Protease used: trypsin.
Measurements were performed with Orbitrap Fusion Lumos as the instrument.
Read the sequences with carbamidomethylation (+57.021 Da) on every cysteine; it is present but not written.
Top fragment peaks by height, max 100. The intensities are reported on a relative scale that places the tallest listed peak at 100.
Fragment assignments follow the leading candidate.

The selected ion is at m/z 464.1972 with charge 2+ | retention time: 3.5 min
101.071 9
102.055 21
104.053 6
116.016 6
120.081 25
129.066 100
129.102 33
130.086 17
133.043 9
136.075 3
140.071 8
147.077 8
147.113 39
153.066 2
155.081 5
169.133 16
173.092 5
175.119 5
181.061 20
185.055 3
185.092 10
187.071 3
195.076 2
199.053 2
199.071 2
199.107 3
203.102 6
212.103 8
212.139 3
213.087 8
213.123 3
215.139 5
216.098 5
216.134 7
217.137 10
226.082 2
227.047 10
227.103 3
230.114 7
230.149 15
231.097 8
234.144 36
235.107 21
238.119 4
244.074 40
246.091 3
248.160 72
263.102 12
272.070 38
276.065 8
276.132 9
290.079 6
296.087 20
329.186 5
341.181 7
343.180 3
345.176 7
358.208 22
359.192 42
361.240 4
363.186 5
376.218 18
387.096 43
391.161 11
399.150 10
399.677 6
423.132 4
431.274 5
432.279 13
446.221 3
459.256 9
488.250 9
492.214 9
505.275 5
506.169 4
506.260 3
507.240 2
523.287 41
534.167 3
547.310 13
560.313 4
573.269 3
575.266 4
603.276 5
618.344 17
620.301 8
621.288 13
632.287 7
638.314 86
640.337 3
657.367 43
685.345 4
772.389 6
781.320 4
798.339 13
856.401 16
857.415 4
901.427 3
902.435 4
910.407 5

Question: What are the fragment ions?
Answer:
- immonium Q, 101.071
- a_1, 102.055
- immonium F, 120.081
- y_1-H2O, 129.102
- y_1-NH3, 130.086
- immonium C(cam), 133.043
- y_1, 147.113
- internal QT-H2O, 212.103
- internal QT, 230.114
- y_2-H2O, 230.149
- internal DF-CO, 235.107
- y_2, 248.160
- internal DF, 263.102
- b_2-H2O, 272.070
- internal CD, 276.065
- internal FQ, 276.132
- b_2, 290.079
- y_3-H2O, 358.208
- y_3-NH3, 359.192
- y_3, 376.218
- b_3-H2O, 387.096
- y_6-NH3++, 391.161
- y_6++, 399.677
- internal CDF, 423.132
- y_4-H2O, 505.275
- y_4-NH3, 506.260
- y_4, 523.287
- b_4-H2O, 534.167
- y_5-H2O, 620.301
- y_5-NH3, 621.288
- y_5, 638.314
- y_6-NH3, 781.320
- y_6, 798.339

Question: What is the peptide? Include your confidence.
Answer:
1. ECDFQTK - 99%

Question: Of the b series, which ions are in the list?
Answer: b2.

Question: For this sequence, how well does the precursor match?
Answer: Expected m/z 464.1975; deviation -0.6 ppm.

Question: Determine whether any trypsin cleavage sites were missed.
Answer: No, none.